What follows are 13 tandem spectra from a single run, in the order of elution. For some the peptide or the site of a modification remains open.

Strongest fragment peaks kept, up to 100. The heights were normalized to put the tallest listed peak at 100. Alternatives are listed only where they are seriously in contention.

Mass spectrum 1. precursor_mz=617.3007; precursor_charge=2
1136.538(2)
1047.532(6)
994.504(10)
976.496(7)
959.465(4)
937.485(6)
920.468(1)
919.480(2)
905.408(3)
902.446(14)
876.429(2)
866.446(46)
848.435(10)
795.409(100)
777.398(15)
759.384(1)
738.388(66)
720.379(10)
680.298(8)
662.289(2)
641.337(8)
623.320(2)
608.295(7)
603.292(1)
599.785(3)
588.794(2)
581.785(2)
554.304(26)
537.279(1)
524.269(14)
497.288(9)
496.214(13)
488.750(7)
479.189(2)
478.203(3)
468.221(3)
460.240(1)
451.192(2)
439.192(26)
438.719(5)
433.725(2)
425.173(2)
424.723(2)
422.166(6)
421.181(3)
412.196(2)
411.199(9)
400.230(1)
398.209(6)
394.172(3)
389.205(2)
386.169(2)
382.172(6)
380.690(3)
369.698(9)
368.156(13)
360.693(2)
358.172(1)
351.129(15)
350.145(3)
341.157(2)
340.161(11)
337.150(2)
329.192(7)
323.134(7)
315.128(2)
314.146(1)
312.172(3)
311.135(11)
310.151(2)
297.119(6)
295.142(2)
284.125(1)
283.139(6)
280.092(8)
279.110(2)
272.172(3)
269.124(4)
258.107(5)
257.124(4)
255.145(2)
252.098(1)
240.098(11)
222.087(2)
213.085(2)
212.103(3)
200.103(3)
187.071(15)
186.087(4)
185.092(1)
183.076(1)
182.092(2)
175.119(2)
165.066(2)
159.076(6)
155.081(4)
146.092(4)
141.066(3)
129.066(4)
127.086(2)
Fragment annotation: -
Candidate: unknown

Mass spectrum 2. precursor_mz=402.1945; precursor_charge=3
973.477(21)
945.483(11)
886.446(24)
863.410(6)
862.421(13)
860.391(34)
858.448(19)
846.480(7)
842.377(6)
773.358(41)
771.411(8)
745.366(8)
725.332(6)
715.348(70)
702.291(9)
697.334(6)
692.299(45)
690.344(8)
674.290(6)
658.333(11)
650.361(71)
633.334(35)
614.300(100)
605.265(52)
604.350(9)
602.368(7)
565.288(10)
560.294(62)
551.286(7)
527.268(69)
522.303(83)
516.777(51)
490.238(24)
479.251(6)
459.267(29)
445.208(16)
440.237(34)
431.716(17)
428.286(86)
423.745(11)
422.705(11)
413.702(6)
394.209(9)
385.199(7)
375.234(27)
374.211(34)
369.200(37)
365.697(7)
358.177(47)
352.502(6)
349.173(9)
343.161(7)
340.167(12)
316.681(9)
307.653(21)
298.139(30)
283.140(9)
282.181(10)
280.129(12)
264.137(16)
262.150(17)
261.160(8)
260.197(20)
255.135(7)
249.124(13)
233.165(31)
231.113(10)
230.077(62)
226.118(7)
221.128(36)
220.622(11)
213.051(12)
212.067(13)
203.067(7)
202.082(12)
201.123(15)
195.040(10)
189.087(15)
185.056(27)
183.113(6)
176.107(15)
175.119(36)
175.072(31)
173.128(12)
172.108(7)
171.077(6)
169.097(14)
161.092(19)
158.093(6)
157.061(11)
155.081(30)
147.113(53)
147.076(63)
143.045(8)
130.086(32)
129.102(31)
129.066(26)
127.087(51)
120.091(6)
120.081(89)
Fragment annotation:
175.12  y1
369.20  y3
440.24  y4
220.62  y4(2+)
527.27  y5
264.14  y5(2+)
614.30  y6
307.65  y6(2+)
715.35  y7
358.18  y7(2+)
862.42  y8
431.72  y8(2+)
230.08  b2
343.16  b3
158.09  y1-NH3
255.14  y5-H2O(2+)
697.33  y7-H2O
349.17  y7-H2O(2+)
422.71  y8-H2O(2+)
479.25  y9-H2O(2+)
212.07  b2-H2O
213.05  b2-NH3
202.08  a2
120.08  Imm-F
Candidate: N(deam)NLFTSSAGHR
Certainty: 80%
Runners-up: NN(deam)LFTSSAGHR - 20%

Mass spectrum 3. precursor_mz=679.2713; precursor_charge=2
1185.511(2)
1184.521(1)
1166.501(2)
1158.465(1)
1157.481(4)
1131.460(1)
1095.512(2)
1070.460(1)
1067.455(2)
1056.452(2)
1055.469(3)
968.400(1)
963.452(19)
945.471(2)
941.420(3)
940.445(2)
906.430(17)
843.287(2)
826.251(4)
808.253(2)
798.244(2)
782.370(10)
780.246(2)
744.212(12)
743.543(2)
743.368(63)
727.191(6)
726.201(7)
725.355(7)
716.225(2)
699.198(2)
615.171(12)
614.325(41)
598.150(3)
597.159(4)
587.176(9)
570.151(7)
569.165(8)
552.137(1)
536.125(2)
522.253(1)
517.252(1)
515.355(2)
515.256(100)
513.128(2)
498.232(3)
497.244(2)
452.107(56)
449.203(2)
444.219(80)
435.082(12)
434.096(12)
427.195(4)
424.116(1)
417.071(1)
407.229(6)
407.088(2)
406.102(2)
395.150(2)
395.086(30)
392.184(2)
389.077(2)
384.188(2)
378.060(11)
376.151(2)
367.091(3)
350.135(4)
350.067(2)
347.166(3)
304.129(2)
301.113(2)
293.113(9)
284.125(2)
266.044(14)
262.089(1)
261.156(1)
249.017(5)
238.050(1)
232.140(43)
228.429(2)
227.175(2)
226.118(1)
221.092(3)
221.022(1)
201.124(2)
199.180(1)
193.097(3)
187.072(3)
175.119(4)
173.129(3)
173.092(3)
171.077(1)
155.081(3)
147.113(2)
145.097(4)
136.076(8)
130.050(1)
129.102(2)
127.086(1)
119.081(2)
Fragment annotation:
175.12  y1
232.14  y2
347.17  y3
444.22  y4
515.26  y5
614.33  y6
743.37  y7
906.43  y8
963.45  y9
266.04  b2
395.09  b3
452.11  b4
615.17  b5
744.21  b6
843.29  b7
427.20  y4-NH3
497.24  y5-H2O
498.23  y5-NH3
725.36  y7-H2O
249.02  b2-NH3
378.06  b3-NH3
434.10  b4-H2O
435.08  b4-NH3
597.16  b5-H2O
598.15  b5-NH3
726.20  b6-H2O
727.19  b6-NH3
826.25  b7-NH3
238.05  a2
367.09  a3
424.12  a4
587.18  a5
187.07  int(EG)
193.10  int(GY-CO)
221.09  int(GY)
284.13  int(APD)
293.11  int(YE)
301.11  int(NEG)
350.14  int(EGY)
392.18  int(YEV)
449.20  int(GYEV)
136.08  Imm-Y
Candidate: C(triox)NEGYEVAPDGR
Certainty: 85%
Runners-up: other - 15%
Monoisotopic mass: 1356.5252 Da
Order taken from the database: C1-N2

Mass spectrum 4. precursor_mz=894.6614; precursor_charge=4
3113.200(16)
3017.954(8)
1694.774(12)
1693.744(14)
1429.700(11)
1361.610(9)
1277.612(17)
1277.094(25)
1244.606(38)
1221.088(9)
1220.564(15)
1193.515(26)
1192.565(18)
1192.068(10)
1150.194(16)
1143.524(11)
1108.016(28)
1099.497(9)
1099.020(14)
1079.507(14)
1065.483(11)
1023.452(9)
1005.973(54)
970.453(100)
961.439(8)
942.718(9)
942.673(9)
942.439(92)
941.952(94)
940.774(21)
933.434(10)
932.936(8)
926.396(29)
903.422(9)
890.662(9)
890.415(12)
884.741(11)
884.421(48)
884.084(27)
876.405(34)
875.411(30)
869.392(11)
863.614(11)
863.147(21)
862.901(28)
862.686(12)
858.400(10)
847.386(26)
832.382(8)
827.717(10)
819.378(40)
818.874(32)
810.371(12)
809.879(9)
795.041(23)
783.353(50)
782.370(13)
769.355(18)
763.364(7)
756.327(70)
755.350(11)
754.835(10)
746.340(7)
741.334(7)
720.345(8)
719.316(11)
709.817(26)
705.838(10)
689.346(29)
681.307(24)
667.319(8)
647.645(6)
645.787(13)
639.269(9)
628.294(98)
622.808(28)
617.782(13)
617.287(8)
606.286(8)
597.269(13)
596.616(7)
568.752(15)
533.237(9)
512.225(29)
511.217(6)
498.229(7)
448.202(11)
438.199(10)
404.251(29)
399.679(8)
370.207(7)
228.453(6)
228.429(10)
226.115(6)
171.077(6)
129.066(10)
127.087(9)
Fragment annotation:
404.25  y4
689.35  y7
875.41  y9
1244.61  y13
622.81  y13(2+)
1429.70  y15
941.95  y20(2+)
628.29  y20(3+)
970.45  y21(2+)
1005.97  y22(2+)
1079.51  y23(2+)
1108.02  y24(2+)
1143.52  y25(2+)
1192.07  y26(2+)
795.04  y26(3+)
1220.56  y27(2+)
1277.09  y28(2+)
884.08  y29(3+)
940.77  y31(3+)
129.07  b2
756.33  b8
926.40  b10
1023.45  b11
512.23  b11(2+)
568.75  b12(2+)
1193.52  b13
597.27  b13(2+)
645.79  b14(2+)
1361.61  b15
681.31  b15(2+)
709.82  b16(2+)
783.35  b17(2+)
818.87  b18(2+)
1693.74  b19
847.39  b19(2+)
884.42  y19-H2O(2+)
932.94  y20-H2O(2+)
933.43  y20-NH3(2+)
961.44  y21-H2O(2+)
1099.02  y24-H2O(2+)
1099.50  y24-NH3(2+)
809.88  b18-H2O(2+)
810.37  b18-NH3(2+)
890.42  p-NH3(4+)
171.08  int(P(ox)G)
370.21  int(P(ox)GAK)
438.20  int(P(ox)GPP(ox)G)
511.22  int(PP(ox)GADG)
819.38  b18(2+) isotope
890.66  p-NH3(4+) isotope
1192.57  y26(2+) isotope
Candidate: GAP(ox)GDRGEP(ox)GPP(ox)GPAGFAGPP(ox)GADGQP(ox)GAKGEP(ox)GDTGVK
Certainty: 35%
Runners-up: other - 65%

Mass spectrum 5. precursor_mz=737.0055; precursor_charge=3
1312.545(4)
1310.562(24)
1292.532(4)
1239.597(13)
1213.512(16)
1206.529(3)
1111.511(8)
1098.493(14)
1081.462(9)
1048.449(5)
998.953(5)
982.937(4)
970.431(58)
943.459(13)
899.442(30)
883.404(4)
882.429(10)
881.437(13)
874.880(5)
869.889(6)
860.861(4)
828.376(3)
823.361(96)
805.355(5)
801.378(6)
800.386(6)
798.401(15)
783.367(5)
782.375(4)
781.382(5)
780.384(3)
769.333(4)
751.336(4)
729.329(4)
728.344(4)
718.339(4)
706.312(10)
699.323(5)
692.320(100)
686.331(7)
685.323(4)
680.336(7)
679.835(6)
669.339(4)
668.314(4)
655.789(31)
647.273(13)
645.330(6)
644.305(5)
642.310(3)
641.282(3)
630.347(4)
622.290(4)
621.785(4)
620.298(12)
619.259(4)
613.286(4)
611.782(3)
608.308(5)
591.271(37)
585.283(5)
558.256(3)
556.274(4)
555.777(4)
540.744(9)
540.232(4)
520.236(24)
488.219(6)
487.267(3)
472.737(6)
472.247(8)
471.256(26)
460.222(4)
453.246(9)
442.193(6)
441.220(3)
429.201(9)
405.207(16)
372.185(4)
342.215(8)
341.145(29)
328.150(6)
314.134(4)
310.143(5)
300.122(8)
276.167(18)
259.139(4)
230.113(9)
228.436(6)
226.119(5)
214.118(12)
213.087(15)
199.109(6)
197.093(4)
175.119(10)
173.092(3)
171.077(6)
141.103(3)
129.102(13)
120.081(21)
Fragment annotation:
175.12  y1
276.17  y2
405.21  y3
520.24  y4
591.27  y5
692.32  y6
823.36  y7
970.43  y8
1098.49  y9
1213.51  y10
1310.56  y11
655.79  y11(2+)
706.31  y12(2+)
869.89  y15(2+)
214.12  b2
342.22  b3
471.26  b4
798.40  b7
899.44  b8
556.27  b10(2+)
1239.60  b11
620.30  b11(2+)
259.14  y2-NH3
805.36  y7-H2O
1081.46  y9-NH3
540.74  y9-H2O(2+)
647.27  y11-NH3(2+)
197.09  b2-NH3
453.25  b4-H2O
780.38  b7-H2O
781.38  b7-NH3
881.44  b8-H2O
882.43  b8-NH3
441.22  b8-H2O(2+)
611.78  b11-NH3(2+)
685.32  b12-NH3(2+)
173.09  int(TA)
199.11  int(PT)
213.09  int(PD)
314.13  int(TPD)
328.15  int(EPT)
341.15  int(PDQ)
372.19  int(NKE)
429.20  int(PTET)
442.19  int(TPDQ)
619.26  int(PDQFM)
641.28  int(PTETPD)
120.08  Imm-F
Candidate: VNKEPTETPDQFMTADETR
Certainty: 99%
Runners-up: nothing close
Monoisotopic mass: 2208.0005 Da
Order taken from the database: V1-N2, P5-E7

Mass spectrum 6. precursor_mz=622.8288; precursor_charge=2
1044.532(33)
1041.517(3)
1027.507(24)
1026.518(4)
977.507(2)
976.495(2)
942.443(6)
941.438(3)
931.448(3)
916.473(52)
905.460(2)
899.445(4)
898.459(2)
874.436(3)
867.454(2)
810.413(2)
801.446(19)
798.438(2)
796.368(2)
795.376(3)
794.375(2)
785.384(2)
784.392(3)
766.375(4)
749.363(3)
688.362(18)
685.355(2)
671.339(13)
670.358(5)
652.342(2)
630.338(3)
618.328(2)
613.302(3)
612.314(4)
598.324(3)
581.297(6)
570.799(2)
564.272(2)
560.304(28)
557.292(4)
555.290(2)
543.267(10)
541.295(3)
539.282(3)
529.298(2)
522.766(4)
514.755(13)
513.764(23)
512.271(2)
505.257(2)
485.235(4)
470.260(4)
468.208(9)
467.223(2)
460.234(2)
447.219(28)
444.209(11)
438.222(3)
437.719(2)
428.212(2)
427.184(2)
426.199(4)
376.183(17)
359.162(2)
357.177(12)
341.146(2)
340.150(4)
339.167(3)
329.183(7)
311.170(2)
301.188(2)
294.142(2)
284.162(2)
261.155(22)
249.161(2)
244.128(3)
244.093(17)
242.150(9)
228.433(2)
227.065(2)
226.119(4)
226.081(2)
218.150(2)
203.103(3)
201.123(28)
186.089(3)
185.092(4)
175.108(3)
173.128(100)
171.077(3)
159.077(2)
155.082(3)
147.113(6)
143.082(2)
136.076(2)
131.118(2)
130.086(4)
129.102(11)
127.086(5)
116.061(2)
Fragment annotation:
147.11  y1
261.16  y2
376.18  y3
447.22  y4
560.30  y5
688.36  y6
801.45  y7
916.47  y8
1044.53  y9
522.77  y9(2+)
201.12  b2
329.18  b3
444.21  b4
557.29  b5
685.36  b6
798.44  b7
129.10  y1-H2O
130.09  y1-NH3
244.13  y2-NH3
671.34  y6-NH3
898.46  y8-H2O
899.45  y8-NH3
1026.52  y9-H2O
1027.51  y9-NH3
513.76  y9-H2O(2+)
570.80  y10-NH3(2+)
311.17  b3-H2O
426.20  b4-H2O
427.18  b4-NH3
539.28  b5-H2O
173.13  a2
301.19  a3
529.30  a5
242.15  int(LQ)
244.09  int(QD)
357.18  int(LQD)
428.21  int(QLAN(deam))
470.26  int(LQDL)
485.24  int(QDLQ)
Candidate: SLQDLQLAN(deam)NK
Certainty: 95%
Runners-up: nothing close
Monoisotopic mass: 1243.6408 Da
Order taken from the database: S1-L2

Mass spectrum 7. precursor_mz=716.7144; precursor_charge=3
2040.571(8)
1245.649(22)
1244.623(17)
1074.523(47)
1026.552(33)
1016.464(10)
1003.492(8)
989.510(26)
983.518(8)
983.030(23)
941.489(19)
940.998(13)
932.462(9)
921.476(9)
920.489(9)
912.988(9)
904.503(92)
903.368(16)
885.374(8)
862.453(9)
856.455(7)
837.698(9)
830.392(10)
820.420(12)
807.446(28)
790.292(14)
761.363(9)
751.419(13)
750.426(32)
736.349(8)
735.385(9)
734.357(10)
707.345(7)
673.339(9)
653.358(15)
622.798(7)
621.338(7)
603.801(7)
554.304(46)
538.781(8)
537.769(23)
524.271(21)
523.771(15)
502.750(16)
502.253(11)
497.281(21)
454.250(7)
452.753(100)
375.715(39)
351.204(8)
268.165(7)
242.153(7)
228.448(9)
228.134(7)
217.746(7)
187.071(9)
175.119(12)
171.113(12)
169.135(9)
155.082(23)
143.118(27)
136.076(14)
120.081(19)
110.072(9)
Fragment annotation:
175.12  y1
497.28  y5
554.30  y6
750.43  y8
375.72  y8(2+)
807.45  y9
904.50  y10
452.75  y10(2+)
820.42  y18(2+)
941.00  y21(2+)
989.51  y22(2+)
171.11  b2
268.17  b3
1244.62  b14
143.12  a2
155.08  int(PG)
351.20  int(PGPV)
110.07  Imm-H
Candidate: GLPGLAGLHGDQGAPGPVGPAGPR
Certainty: 90%
Runners-up: nothing close
Monoisotopic mass: 2147.1236 Da
Order taken from the database: G1-L2, G4-A6, G7-A14, P17-V18, P20-P23

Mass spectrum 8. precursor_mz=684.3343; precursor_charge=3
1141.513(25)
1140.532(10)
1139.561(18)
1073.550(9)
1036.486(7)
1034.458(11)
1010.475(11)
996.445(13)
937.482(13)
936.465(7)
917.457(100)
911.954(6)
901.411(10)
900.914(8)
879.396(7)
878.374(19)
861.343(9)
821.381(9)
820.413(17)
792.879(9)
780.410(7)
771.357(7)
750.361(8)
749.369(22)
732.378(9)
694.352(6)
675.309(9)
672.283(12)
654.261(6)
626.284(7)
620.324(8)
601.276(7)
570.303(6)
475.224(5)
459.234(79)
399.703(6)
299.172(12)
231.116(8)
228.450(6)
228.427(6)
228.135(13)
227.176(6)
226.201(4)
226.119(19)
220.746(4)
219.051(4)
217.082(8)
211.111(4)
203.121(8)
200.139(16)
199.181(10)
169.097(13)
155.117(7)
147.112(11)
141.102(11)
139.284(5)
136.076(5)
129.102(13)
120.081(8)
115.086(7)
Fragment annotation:
147.11  y1
620.32  y6
749.37  y7
820.41  y8
917.46  y9
459.23  y9(2+)
1073.55  y11
231.12  b2
878.37  b8
1034.46  b10
129.10  y1-H2O
861.34  b8-NH3
203.12  a2
141.10  int(PA-CO)
169.10  int(PA)
120.08  Imm-F
Candidate: VMAENEFGVGVPAETSDAVK with an M+1 precursor
Certainty: 90%
Runners-up: nothing close
Monoisotopic mass: 2048.9725 Da
Order taken from the database: V1-M2, A3-G8, T15-V19

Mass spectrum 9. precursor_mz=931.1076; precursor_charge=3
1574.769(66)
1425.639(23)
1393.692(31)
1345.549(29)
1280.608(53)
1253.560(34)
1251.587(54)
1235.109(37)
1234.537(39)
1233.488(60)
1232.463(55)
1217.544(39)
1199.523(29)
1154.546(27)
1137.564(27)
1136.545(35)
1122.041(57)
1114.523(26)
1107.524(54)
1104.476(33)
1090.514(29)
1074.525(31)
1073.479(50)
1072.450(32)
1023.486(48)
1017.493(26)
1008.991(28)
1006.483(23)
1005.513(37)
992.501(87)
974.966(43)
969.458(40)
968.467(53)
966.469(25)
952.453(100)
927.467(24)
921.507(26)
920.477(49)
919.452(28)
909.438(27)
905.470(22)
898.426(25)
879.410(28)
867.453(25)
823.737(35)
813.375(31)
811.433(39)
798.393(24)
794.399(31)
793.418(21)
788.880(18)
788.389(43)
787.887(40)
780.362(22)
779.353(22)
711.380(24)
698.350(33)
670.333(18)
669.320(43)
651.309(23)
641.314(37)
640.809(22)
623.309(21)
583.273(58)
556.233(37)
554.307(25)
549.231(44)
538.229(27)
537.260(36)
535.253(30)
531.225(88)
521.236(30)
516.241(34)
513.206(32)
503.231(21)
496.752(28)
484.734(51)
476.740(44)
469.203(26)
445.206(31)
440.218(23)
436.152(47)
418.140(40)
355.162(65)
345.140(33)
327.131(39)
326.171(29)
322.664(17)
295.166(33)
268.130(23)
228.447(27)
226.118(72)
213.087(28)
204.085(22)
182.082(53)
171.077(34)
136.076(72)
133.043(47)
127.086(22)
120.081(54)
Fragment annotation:
182.08  y1
295.17  y2
537.26  y4
794.40  y6
992.50  y8
496.75  y8(2+)
1107.52  y9
1574.77  y13
787.89  y13(2+)
1008.99  y18(2+)
1122.04  y20(2+)
436.15  b4
549.23  b5
1104.48  b11
1217.54  b12
1090.51  y9-NH3
418.14  b4-H2O
531.23  b5-H2O
1199.52  b12-H2O
1425.64  b14-NH3
521.24  a5
326.17  int(IDP)
355.16  int(PQE)
469.20  int(PEGAN)
556.23  int(PEGANS)
583.27  int(PQEID)
133.04  Imm-C(cam)
136.08  Imm-Y
788.39  y13(2+) isotope
Candidate: SSC(cam)TLPEGANSLPQEIDPTKENQLY
Certainty: 90%
Runners-up: nothing close
Monoisotopic mass: 2790.3018 Da
Order taken from the database: S1-T4, P6-E7, G8-S11, P13-I16, P18-T19, K20-E21, N22-Q23

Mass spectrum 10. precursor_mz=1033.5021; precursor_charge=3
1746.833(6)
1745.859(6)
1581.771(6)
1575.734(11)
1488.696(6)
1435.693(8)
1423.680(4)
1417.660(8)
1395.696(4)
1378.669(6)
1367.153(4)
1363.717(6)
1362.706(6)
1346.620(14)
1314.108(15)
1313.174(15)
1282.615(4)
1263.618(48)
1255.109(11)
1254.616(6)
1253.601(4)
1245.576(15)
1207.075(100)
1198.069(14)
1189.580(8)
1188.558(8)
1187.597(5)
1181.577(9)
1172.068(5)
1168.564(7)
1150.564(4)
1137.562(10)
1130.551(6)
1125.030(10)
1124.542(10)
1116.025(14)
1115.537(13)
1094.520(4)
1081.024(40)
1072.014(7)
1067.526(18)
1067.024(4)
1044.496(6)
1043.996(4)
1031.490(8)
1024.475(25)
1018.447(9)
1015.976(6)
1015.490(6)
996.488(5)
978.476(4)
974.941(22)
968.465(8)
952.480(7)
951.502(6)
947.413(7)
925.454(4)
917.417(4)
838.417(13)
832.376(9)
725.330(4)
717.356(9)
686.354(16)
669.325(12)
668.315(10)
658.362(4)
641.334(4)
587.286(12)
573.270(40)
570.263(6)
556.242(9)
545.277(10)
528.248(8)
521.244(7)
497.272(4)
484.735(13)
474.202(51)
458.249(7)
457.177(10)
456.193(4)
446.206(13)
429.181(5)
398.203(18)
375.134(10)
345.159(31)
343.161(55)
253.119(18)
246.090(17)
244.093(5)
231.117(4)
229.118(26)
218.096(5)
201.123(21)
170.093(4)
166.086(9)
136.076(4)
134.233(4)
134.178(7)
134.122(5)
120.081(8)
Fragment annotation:
166.09  y1
253.12  y2
717.36  y6
832.38  y7
947.41  y8
1018.45  y9
1188.56  y11
1245.58  y12
1346.62  y13
1417.66  y14
1488.70  y15
1575.73  y16
1015.49  y20(2+)
1044.00  y21(2+)
1207.08  y24(2+)
1263.62  y25(2+)
1378.67  y27(2+)
1435.69  y28(2+)
229.12  b2
343.16  b3
474.20  b4
573.27  b5
686.35  b6
1367.15  b27(2+)
1423.68  b28(2+)
1198.07  y24-H2O(2+)
1254.62  y25-H2O(2+)
1255.11  y25-NH3(2+)
456.19  b4-H2O
457.18  b4-NH3
556.24  b5-NH3
669.33  b6-NH3
201.12  a2
446.21  a4
545.28  a5
658.36  a6
218.10  int(NM-CO)
231.12  int(MV)
244.09  int(EN)
246.09  int(NM)
345.16  int(NMV)
375.13  int(ENM)
521.24  int(PTQGH)
668.32  int(PTQGHF)
120.08  Imm-F
1044.50  y21(2+) isotope
Candidate: VENMVIPTQGHFGISAATGGLADDHDVLSF
Certainty: 99%
Runners-up: nothing close
Monoisotopic mass: 3097.4815 Da
Order taken from the database: V1-E2, P7-Q9, H11-I14, G20-L21, H25-V27

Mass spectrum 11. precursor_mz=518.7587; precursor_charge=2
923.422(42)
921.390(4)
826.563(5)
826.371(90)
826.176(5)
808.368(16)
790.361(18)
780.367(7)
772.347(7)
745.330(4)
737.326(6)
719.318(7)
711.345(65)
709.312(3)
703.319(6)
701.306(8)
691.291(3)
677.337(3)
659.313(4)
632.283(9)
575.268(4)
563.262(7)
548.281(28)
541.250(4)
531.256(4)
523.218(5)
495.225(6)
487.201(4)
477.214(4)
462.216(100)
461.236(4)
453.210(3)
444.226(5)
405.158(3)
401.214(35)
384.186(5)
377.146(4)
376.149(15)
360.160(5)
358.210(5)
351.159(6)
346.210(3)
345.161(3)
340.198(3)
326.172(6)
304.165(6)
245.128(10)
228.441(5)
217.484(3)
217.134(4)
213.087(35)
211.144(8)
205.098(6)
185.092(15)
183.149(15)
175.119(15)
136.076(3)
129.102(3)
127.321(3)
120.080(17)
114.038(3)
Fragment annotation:
175.12  y1
401.21  y3
548.28  y4
711.35  y5
826.37  y6
923.42  y7
462.22  y7(2+)
211.14  b2
326.17  b3
384.19  y3-NH3
531.26  y4-NH3
808.37  y6-H2O
453.21  y7-H2O(2+)
183.15  a2
185.09  int(PD-CO)
213.09  int(PD)
217.13  int(FP-CO)
245.13  int(FP)
376.15  int(PDY)
523.22  int(PDYF)
120.08  Imm-F
136.08  Imm-Y
Candidate: LPDYFPER
Certainty: 99%
Runners-up: nothing close
Monoisotopic mass: 1035.5025 Da
Order taken from the database: P6-E7

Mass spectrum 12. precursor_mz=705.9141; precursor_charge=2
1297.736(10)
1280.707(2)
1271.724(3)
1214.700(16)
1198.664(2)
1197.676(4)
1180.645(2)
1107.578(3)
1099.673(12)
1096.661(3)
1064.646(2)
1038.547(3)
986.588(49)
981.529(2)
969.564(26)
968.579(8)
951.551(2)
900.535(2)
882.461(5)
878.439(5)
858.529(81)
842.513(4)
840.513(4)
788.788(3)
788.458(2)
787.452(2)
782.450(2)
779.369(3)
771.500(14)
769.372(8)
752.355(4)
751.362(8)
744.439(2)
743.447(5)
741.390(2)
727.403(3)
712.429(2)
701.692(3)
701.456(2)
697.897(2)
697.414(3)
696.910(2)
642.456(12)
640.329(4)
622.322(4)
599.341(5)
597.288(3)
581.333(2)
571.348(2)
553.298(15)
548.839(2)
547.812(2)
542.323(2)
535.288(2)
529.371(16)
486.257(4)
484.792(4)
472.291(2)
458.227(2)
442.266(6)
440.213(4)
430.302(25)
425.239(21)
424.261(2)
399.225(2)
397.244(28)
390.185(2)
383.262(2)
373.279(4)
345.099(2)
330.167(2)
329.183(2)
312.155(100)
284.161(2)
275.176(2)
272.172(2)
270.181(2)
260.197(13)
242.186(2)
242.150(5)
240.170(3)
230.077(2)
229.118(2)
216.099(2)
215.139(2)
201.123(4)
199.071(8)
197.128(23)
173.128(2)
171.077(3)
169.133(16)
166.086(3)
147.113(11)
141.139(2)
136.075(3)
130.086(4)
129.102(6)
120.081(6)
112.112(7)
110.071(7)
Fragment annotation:
147.11  y1
260.20  y2
373.28  y3
430.30  y4
529.37  y5
642.46  y6
771.50  y7
858.53  y8
986.59  y9
1099.67  y10
1214.70  y11
1271.72  y12
197.13  b2
312.16  b3
425.24  b4
553.30  b5
640.33  b6
769.37  b7
882.46  b8
981.53  b9
1038.55  b10
129.10  y1-H2O
130.09  y1-NH3
242.19  y2-H2O
840.51  y8-H2O
968.58  y9-H2O
969.56  y9-NH3
484.79  y9-H2O(2+)
1197.68  y11-NH3
599.34  y11-NH3(2+)
535.29  b5-H2O
622.32  b6-H2O
751.36  b7-H2O
112.11  a1
169.13  a2
284.16  a3
397.24  a4
696.91  p-H2O(2+)
201.12  int(DL-CO)
216.10  int(QS)
229.12  int(DL)
242.15  int(LQ)
270.18  int(IVG)
329.18  int(LQS)
330.17  int(SEI)
399.23  int(EIVG)
458.23  int(LQSE)
697.41  p-H2O(2+) isotope
Candidate: (+26)-IGDLQSEIVGLLK
Certainty: 65%
Runners-up: other - 35%

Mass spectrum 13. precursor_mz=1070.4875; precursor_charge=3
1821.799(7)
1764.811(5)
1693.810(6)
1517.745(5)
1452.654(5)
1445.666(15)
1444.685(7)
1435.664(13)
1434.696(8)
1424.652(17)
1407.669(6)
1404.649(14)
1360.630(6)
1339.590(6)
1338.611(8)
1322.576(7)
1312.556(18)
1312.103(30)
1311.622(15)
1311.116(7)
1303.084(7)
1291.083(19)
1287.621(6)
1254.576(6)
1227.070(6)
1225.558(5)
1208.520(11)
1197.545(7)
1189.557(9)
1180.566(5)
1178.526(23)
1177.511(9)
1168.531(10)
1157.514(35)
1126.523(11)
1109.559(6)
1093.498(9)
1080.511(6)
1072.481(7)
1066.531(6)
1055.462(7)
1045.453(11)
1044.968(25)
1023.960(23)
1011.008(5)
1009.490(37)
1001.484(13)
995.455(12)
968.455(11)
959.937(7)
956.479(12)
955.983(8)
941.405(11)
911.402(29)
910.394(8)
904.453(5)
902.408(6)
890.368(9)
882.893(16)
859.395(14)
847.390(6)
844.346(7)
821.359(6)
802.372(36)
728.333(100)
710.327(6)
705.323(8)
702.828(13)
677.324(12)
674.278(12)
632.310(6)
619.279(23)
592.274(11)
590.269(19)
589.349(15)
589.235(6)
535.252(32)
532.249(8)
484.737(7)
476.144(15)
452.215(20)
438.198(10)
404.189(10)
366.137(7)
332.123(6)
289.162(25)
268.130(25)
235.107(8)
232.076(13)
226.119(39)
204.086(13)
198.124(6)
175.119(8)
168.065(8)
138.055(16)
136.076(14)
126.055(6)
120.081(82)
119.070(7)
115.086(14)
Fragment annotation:
175.12  y1
1287.62  y11
1434.70  y12
1693.81  y14
847.39  y14(2+)
1009.49  y17(2+)
1109.56  y19(2+)
1189.56  y20(2+)
1311.12  y22(2+)
232.08  b2
476.14  b4
589.24  b5
1180.57  y20-H2O(2+)
120.08  Imm-F
1311.62  y22(2+) isotope
Candidate: AC(cam)EDINEC(cam)SLPNIC(cam)VFGTC(cam)HNLP(ox)GLFR
Certainty: 30%
Runners-up: AC(cam)EDINEC(cam)SLPNIC(cam)VFGTC(cam)H(ox)NLPGLFR - 10%; other - 60%

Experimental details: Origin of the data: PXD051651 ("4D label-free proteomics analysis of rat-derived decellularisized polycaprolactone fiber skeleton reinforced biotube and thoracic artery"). organism=Rattus norvegicus. The study profiles the proteins in two decellularized rat-derived scaffolds to judge their capacity to induce vascular regeneration as vascular grafts. It compares a decellularized polycaprolactone fiber skeleton reinforced biotube with decellularized thoracic artery using label-free proteomics. Decellularized scaffolds trypsin-digested; peptides separated on EASY-nLC 1000 nano-UHPLC, NSI ionization, analysed label-free (4D) on Orbitrap Exploris 480. Sample details: material: decellularized polycaprolactone fiber reinforced biotube. Proteins were proteolysed with trypsin. Fragmented by HCD.